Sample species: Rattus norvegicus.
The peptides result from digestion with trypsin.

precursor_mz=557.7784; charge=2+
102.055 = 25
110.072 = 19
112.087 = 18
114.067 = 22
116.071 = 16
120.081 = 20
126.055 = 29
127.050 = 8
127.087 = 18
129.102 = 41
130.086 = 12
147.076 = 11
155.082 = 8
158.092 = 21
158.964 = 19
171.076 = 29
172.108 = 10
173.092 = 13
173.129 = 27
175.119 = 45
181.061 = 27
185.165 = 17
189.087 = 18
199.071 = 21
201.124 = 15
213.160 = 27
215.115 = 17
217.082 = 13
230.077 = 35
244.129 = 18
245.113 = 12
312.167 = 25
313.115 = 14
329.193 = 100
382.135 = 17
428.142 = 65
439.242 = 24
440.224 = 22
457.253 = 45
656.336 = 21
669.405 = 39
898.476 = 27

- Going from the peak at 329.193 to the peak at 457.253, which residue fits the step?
  The residue mass of glutamine (Q) is 128.059, which matches the gap of 128.060.

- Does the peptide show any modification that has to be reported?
  No, nothing to report.

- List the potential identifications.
  ESDGGLVQPGR
Confidence in the match: 0.99
Close rivals: none

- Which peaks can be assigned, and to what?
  {"329.193": "y3", "428.142": "b5-H2O", "457.253": "y4", "175.119": "y1", "669.405": "y6", "230.077": "int DGG", "213.160": "int LV", "898.476": "y9", "102.055": "a1", "312.167": "y3-NH3", "439.242": "y4-H2O", "440.224": "y4-NH3", "199.071": "b2-H2O", "158.092": "y1-NH3", "189.087": "a2", "127.087": "int PG-CO", "112.087": "Imm-R-NH3", "215.115": "y2-NH3", "185.165": "int LV-CO", "217.082": "b2", "155.082": "int PG"}

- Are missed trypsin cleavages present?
  Zero missed sites.

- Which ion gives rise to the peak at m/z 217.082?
  Assignment for m/z 217.082: b2, i.e. the first 2 residues (ES), charge 1+.

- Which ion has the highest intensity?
  Ion y3 is the peak at m/z 329.193: the last 3 residues (PGR), charge 1+.